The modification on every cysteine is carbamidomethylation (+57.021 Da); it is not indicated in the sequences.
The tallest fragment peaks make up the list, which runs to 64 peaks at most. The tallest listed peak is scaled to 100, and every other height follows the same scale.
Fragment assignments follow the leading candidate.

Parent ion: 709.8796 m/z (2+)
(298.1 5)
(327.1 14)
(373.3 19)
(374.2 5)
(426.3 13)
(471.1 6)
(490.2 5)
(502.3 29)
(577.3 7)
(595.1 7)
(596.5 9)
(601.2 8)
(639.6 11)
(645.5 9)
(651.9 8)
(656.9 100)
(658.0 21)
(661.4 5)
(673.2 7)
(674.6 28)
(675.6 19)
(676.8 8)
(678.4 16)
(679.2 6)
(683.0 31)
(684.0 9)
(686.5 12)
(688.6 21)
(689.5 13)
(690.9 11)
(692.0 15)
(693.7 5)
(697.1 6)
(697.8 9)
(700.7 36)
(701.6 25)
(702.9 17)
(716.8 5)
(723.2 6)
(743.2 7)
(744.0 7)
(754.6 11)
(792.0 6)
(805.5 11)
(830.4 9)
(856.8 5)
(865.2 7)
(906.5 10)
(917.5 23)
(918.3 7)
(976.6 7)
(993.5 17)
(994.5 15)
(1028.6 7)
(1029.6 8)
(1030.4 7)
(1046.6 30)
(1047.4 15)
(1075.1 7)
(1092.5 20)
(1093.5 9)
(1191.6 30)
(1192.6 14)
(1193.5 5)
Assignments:
| m/z | ion |
|---|---|
| 373.3 | y3 +PEK |
| 502.3 | y4 +E |
| 743.2 | y6 +QI |
| 906.5 | y7 +Y |
| 993.5 | y8 +S |
| 1092.5 | y9 +V |
| 1191.6 | y10 +V |
| 596.5 | y10++ |
| 327.1 | b3 +NIV |
| 426.3 | b4 +V |
| 917.5 | b8 |
| 1046.6 | b9 +E |
| 976.6 | y8-NH3 |
| 1028.6 | b9-H2O |
| 1029.6 | b9-NH3 |
| 700.7 | p-H2O++ |
| 374.2 | y3 isotope |
| 918.3 | b8 isotope |
| 1030.4 | b9-NH3 isotope |
| 1047.4 | b9 isotope |
| 1093.5 | y9 isotope |
| 1192.6 | y10 isotope |
Rank 1: NIVVSYQIEPEK
Probability correct: 99%
Other candidates: none
Modifications: none
Monoisotopic mass: 1417.7453 Da
Precursor mass error: -0.5 ppm
Share of listed intensity explained: 38%
Bonds covered: 7 of 11
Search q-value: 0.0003
Taxon: Eubacterium limosum
Observed mass: 1417.745 Da
Order not shown by the fragments: N1-I2, Q7-I8, P10-K12

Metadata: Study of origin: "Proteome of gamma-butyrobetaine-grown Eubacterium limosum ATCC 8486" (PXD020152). The specimen is from Eubacterium limosum. Recorded for this sample: strain: ATCC 8486; genome: CP019962.1; material: cells; treatment: gamma-butyrobetaine as growth substrate; dose: 50 mM; medium: defined anaerobic low salt medium. Protease used: trypsin. The experiment used Orbitrap Fusion as its mass spectrometer. MS2 resolution: low (0.5 m/z tolerance).